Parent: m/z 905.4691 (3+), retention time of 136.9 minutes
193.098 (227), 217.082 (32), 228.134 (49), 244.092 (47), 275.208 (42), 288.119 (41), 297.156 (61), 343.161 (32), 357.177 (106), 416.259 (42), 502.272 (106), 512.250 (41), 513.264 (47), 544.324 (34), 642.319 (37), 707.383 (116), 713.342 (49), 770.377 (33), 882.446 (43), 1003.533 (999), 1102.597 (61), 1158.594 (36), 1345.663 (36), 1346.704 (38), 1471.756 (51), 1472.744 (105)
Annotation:
| m/z | ion |
|---|---|
| 416.259 | y4 |
| 544.324 | y5 +Q |
| 707.383 | y6 +Y |
| 1003.533 | y9 +PAQ |
| 502.272 | y9^2 |
| 1102.597 | y10 +V |
| 1345.663 | y12 +NE |
| 512.250 | b6-H2O |
| 882.446 | b9-H2O |
| 228.134 | LN internal |
| 244.092 | NE internal |
| 297.156 | PAQ internal |
| 343.161 | NEV internal |
| 357.177 | LNE internal |
Proposed sequence: SVGSQAWALAEGVLNEVPAQYQGAIR
Confidence: 60%
Precursor neutral mass: 2713.385 Da

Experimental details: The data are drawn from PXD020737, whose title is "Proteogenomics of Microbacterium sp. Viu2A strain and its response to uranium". Species sampled: Microbacterium sp. Experimental condition: strain: Viu2A. Digestion: trypsin. Instrument = Q Exactive HF.